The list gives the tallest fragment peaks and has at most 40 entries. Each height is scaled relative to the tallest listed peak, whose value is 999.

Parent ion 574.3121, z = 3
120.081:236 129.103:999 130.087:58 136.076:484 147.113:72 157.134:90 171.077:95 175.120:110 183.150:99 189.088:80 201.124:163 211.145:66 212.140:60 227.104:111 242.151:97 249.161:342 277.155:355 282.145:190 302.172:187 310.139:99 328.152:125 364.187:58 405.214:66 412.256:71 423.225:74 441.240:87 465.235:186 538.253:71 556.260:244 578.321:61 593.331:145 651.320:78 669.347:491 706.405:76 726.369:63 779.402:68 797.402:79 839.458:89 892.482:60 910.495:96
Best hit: LPETIDLGALYLSM(+57.02)K
Chance of being right: 35%
Lower-ranked matches: none of these (65%)
Peaks accounted for: {"129.103": "y1-H2O", "130.087": "y1-NH3", "136.076": "immonium Y", "147.113": "y1", "183.150": "a2", "211.145": "b2", "242.151": "int LGA", "310.139": "int PET-H2O", "328.152": "int PET", "364.187": "int YLS", "405.214": "int GALY", "423.225": "b4-H2O", "441.240": "b4", "669.347": "b6", "839.458": "b8", "892.482": "b9-H2O", "910.495": "b9"}

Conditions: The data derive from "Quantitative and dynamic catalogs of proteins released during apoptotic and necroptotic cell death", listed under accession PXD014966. Source organism: Homo sapiens. Sample details: time: 7 h; method: label-free. Enzymatic digestion was performed using trypsin. Tandem mass spectra were obtained by HCD.